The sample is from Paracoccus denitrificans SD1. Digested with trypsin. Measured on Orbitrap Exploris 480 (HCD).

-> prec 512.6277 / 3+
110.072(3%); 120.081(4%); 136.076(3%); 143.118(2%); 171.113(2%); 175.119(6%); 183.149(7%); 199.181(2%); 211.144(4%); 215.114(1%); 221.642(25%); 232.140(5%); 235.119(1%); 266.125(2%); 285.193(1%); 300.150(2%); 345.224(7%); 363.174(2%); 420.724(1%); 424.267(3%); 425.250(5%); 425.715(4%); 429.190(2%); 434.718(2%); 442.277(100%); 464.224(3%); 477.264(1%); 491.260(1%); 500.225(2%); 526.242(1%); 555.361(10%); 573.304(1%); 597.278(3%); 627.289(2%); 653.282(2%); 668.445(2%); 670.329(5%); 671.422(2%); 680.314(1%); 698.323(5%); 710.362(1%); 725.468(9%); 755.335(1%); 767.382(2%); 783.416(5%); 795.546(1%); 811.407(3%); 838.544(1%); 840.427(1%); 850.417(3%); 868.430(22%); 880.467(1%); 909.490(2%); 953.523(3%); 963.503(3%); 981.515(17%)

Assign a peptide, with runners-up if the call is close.
TPHQYALGLIPIGR
P(correct): 95%

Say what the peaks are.
110.072 is imm(H), 136.076 is imm(Y), 171.113 is a2, 175.119 is y1, 183.149 is IP-CO internal, 211.144 is IP internal, 215.114 is y2-NH3, 221.642 is y4^2, 232.140 is y2, 235.119 is PH internal, 266.125 is HQ internal, 345.224 is y3, 363.174 is PHQ internal, 424.267 is y4-H2O, 425.250 is y4-NH3, 425.715 is b8-H2O^2, 429.190 is HQY internal, 434.718 is b8^2, 442.277 is y4, 464.224 is b4, 491.260 is b9^2, 500.225 is HQYA internal, 526.242 is PHQY internal, 555.361 is y5, 597.278 is PHQYA internal, 627.289 is b5, 668.445 is y6, 670.329 is a6, 680.314 is b6-H2O, 698.323 is b6, 710.362 is PHQYAL internal, 725.468 is y7, 783.416 is a7, 811.407 is b7, 838.544 is y8, 850.417 is b8-H2O, 868.430 is b8, 953.523 is a9, 963.503 is b9-H2O, 981.515 is b9

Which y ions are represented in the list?
y1, y2, y3, y4, y5, y6, y7 and y8.

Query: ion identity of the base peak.
Identity of m/z 442.277: y4 - the last 4 residues (PIGR), charge 1+.

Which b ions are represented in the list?
b4, b5, b6, b7, b8 and b9.